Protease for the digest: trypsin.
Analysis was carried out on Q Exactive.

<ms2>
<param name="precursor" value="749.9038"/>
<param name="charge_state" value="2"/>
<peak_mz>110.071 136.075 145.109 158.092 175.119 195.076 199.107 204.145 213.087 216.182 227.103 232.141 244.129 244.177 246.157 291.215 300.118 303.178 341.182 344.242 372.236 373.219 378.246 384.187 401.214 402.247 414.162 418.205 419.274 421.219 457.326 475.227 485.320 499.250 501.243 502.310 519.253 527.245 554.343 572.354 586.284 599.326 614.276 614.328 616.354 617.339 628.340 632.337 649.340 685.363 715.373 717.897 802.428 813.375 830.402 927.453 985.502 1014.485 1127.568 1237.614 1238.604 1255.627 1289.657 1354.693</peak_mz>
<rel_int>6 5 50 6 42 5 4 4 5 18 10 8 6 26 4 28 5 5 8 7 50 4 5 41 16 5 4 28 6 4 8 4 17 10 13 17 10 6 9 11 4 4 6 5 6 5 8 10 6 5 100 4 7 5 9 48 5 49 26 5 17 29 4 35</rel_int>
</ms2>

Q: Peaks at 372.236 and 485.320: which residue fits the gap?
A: The gap equals 113.084 and corresponds to leucine or isoleucine (L/I), which has a residue mass of 113.084.

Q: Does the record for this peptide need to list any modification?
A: Yes, it bears an iTRAQ 4-plex tag on the N-terminus.

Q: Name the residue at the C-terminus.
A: Arginine [R].

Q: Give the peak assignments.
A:
- 175.119: y1
- 401.214: y3
- 628.340: y6
- 715.373: y7
- 830.402: y8
- 927.453: y9
- 1014.485: y10
- 1127.568: y11
- 1255.627: y12
- 244.177: b1
- 372.236: b2
- 485.320: b3
- 572.354: b4
- 985.502: b9
- 158.092: y1-NH3
- 384.187: y3-NH3
- 813.375: y8-NH3
- 1237.614: y12-H2O
- 1238.604: y12-NH3
- 554.343: b4-H2O
- 216.182: a1
- 344.242: a2
- 457.326: a3
- 199.107: PE-CO internal
- 213.087: PD internal
- 227.103: PE internal
- 300.118: SPD internal
- 414.162: PDSGG internal
- 527.245: PDSGGL internal
- 145.109: cleaved tag

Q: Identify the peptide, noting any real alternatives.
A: [iTRAQ4plex]-VQISPDSGGLPER - 0.99